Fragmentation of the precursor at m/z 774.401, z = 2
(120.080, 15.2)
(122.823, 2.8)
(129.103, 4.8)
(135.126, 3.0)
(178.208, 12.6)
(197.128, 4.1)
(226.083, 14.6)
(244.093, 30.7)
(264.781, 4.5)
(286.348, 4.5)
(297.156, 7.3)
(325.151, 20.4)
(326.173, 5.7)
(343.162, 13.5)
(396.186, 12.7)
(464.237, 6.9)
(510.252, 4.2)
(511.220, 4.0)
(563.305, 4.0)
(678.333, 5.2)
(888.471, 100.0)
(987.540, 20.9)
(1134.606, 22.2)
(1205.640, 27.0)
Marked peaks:
* 464.237 = y4
* 563.305 = y5 +V
* 678.333 = y6 +D
* 888.471 = y8 +PI
* 987.540 = y9 +V
* 1134.606 = y10 +F
* 1205.640 = y11 +A
* 244.093 = b2 +EN
* 343.162 = b3 +V
* 129.103 = y1-H2O
* 226.083 = b2-H2O
* 325.151 = b3-H2O
* 396.186 = b4-H2O
* 197.128 = internal VP
* 326.173 = internal PID
* 120.080 = F immonium
Proposed sequence: ENVAFVPIDVTSEK
Estimated probability: 99%
Alternative assignments: nothing close
Modifications: none | Formula: C69H110N16O24 | Calculated mass: 1546.7879 Da | Explained intensity: 88% | Bond coverage: 8 of 13 | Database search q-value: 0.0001 | Protein match: 3-hydroxyacyl-CoA dehydrogenase type-2 (LOC113494026, A0A7E5VID2) | Position in protein: 50-63 | Measured neutral mass: 1546.787 Da | Order taken from the database: E1-N2, P7-I8, T11-K14

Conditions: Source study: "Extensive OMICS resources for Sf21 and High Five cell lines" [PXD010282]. Species listed for the study: Spodoptera frugiperda and Trichoplusia ni. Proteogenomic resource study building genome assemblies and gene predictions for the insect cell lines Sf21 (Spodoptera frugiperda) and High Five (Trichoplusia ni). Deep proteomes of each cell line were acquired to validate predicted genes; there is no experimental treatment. Experimental condition: strain: High Five; material: cells; extract: tryptic peptides, high pH reversed-phase prefractionated; method: MaxQuant Andromeda peak list, HCD FTMS. Digestion protease: trypsin. Charge deconvolution was applied to those fragments whose charge was readable.